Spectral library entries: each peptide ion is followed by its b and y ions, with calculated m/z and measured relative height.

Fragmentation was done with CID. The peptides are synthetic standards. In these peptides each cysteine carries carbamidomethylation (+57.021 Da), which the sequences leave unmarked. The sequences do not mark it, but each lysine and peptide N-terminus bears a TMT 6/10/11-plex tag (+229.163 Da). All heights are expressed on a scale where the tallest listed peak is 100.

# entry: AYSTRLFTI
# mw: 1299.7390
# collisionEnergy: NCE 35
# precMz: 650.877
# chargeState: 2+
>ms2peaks
233.150 = 13 y(2)+
301.207 = 32 b(1)+
380.218 = 2 y(3)+
404.729 = 69 b(5)++
461.271 = 20 b(6)++
464.271 = 31 b(2)+
493.302 = 3 y(4)+
500.777 = 2 y(8)++
534.806 = 52 b(7)++
551.303 = 26 b(3)+
585.329 = 100 b(8)++
750.451 = 11 y(6)+
808.451 = 6 b(5)+
837.483 = 33 y(7)+
921.536 = 5 b(6)+
1000.546 = 71 y(8)+
1068.604 = 7 b(7)+
1169.652 = 2 b(8)+
$$$$

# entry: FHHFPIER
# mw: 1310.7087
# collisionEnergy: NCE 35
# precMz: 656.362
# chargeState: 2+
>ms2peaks
304.162 = 2 y(2)+
377.239 = 28 b(1)+
399.716 = 11 y(6)++
417.246 = 1 y(3)+
448.242 = 3 b(5)++
468.246 = 8 y(7)++
504.784 = 4 b(6)++
514.298 = 71 y(4)+
569.306 = 11 b(7)++
661.367 = 13 y(5)+
798.425 = 100 y(6)+
935.485 = 46 y(7)+
1008.562 = 3 b(6)+
1137.604 = 23 b(7)+
$$$$

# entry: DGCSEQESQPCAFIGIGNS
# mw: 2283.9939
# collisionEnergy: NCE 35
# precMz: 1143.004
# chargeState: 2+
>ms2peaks
345.197 = 1 b(1)+
447.220 = 6 y(5)+
560.304 = 4 y(6)+
707.372 = 5 y(7)+
778.409 = 4 y(8)+
906.382 = 5 b(6)+
938.440 = 1 y(9)+
1035.493 = 77 y(10)+
1122.457 = 7 b(8)+
1163.551 = 3 y(11)+
1250.583 = 100 y(12)+
1379.626 = 2 y(13)+
1507.685 = 4 y(14)+
1578.636 = 9 b(12)+
1725.705 = 8 b(13)+
1838.789 = 19 b(14)+
1895.810 = 2 b(15)+
$$$$

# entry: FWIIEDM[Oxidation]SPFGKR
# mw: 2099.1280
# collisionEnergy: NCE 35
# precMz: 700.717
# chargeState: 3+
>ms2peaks
377.239 = 11 b(1)+
417.263 = 22 y(5)++
534.297 = 100 y(7)++
563.318 = 11 b(2)+
591.811 = 22 y(8)++
676.402 = 22 b(3)+
769.416 = 11 y(11)++
789.486 = 22 b(4)+
862.456 = 33 y(12)++
918.529 = 22 b(5)+
963.515 = 11 b(12)++
1033.556 = 78 b(6)+
$$$$

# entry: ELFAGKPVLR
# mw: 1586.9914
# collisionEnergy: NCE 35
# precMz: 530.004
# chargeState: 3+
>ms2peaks
175.119 = 18 y(1)+
288.203 = 2 y(2)+
359.213 = 20 b(1)+
387.271 = 1 y(3)+
421.295 = 2 y(5)++
449.805 = 1 y(6)++
472.297 = 18 b(2)+
484.324 = 18 y(4)+
485.324 = 16 y(7)++
552.845 = 100 b(6)++
558.858 = 16 y(8)++
619.365 = 15 b(3)+
650.905 = 65 b(8)++
690.402 = 7 b(4)+
707.447 = 71 b(9)++
747.424 = 4 b(5)+
898.604 = 3 y(6)+
969.641 = 3 y(7)+
1116.709 = 1 y(8)+
$$$$

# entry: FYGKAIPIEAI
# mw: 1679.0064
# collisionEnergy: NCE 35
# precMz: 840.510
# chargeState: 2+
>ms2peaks
377.239 = 4 b(1)+
513.313 = 25 b(5)++
540.302 = 3 b(2)+
542.318 = 16 y(5)+
569.855 = 100 b(6)++
597.323 = 1 b(3)+
618.381 = 5 b(7)++
655.403 = 2 y(6)+
674.923 = 25 b(8)++
726.440 = 3 y(7)+
739.445 = 60 b(9)++
774.963 = 61 b(10)++
954.581 = 4 b(4)+
1025.618 = 16 b(5)+
1138.703 = 61 b(6)+
1140.719 = 5 y(9)+
1303.782 = 4 y(10)+
1348.839 = 1 b(8)+
$$$$

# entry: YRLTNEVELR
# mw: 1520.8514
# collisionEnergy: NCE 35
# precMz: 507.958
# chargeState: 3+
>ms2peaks
175.119 = 4 y(1)+
275.171 = 2 b(2)++
288.203 = 53 y(2)+
417.246 = 4 y(3)+
439.258 = 5 b(5)++
487.269 = 1 y(8)++
503.780 = 2 b(6)++
516.314 = 4 y(4)+
553.314 = 7 b(7)++
617.835 = 100 b(8)++
645.357 = 4 y(5)+
674.377 = 9 b(9)++
759.400 = 2 y(6)+
860.447 = 2 y(7)+
$$$$

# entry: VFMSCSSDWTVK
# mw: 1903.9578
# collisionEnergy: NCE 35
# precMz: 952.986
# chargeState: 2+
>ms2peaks
329.239 = 15 b(1)+
376.276 = 29 y(1)+
475.344 = 15 y(2)+
476.307 = 25 b(2)+
576.392 = 15 y(3)+
606.300 = 2 y(8)++
607.348 = 21 b(3)+
694.380 = 12 b(4)+
715.336 = 3 y(10)++
762.471 = 96 y(4)+
788.870 = 37 y(11)++
854.410 = 10 b(5)+
877.498 = 8 y(5)+
941.442 = 2 b(6)+
964.530 = 8 y(6)+
1028.474 = 5 b(7)+
1051.562 = 14 y(7)+
1143.501 = 100 b(8)+
1211.593 = 12 y(8)+
1298.625 = 25 y(9)+
1329.581 = 11 b(9)+
1429.665 = 15 y(10)+
1430.628 = 20 b(10)+
1529.697 = 11 b(11)+
1576.734 = 27 y(11)+
$$$$

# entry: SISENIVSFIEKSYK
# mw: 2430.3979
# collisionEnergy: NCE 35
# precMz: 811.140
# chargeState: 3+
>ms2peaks
317.202 = 24 b(1)+
376.276 = 47 y(1)+
430.286 = 29 b(2)+
492.318 = 82 y(4)++
517.318 = 18 b(3)+
539.339 = 47 y(2)+
556.839 = 35 y(5)++
613.381 = 47 y(6)++
626.371 = 94 y(3)+
646.361 = 47 b(4)+
686.916 = 29 y(7)++
730.432 = 65 y(8)++
760.404 = 100 b(5)+
779.966 = 53 y(9)++
836.508 = 12 y(10)++
873.488 = 76 b(6)+
893.529 = 35 y(11)++
903.524 = 59 b(12)++
947.040 = 35 b(13)++
958.051 = 18 y(12)++
972.556 = 59 b(7)+
983.629 = 41 y(4)+
1001.567 = 53 y(13)++
1028.572 = 18 b(14)++
1058.109 = 71 y(14)++
1059.588 = 41 b(8)+
1112.672 = 59 y(5)+
1206.657 = 12 b(9)+
1225.756 = 29 y(6)+
1319.741 = 18 b(10)+
1372.824 = 12 y(7)+
1448.783 = 35 b(11)+
1459.856 = 35 y(8)+
1558.925 = 12 y(9)+
$$$$